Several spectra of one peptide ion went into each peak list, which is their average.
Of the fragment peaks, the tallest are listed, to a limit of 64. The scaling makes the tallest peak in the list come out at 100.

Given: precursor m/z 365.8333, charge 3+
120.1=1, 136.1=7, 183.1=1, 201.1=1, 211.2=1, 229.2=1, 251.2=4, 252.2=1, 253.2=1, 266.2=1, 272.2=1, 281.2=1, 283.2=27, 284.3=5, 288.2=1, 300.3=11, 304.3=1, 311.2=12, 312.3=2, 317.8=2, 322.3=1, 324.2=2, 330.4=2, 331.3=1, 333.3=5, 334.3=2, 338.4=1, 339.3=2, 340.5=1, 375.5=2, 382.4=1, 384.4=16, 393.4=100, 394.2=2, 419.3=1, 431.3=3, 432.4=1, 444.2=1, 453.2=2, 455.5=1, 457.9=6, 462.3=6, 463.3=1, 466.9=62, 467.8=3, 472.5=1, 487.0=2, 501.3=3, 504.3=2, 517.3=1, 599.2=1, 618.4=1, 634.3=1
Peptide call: YFADHETGR
Estimated probability: 0.99
Modified residues: none; Chemical formula: C48H66N14O16; Share of listed intensity explained: 76%; Bonds covered: 5 of 8; From protein: Phosphoribosylformylglycinamidine synthase (purL, P15254); Protein positions: 271-279
Assigned peaks: {"333.3": "y3", "462.3": "y4", "300.3": "y5++", "393.4": "y7++", "466.9": "y8++", "311.2": "b2", "384.4": "y7-H2O++", "457.9": "y8-H2O++", "283.2": "a2", "463.3": "y4 isotope"}

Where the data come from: The specimen is from Escherichia coli. Tandem mass spectra were obtained by CID. Fragments were measured at unit resolution, so match them within 0.5 m/z.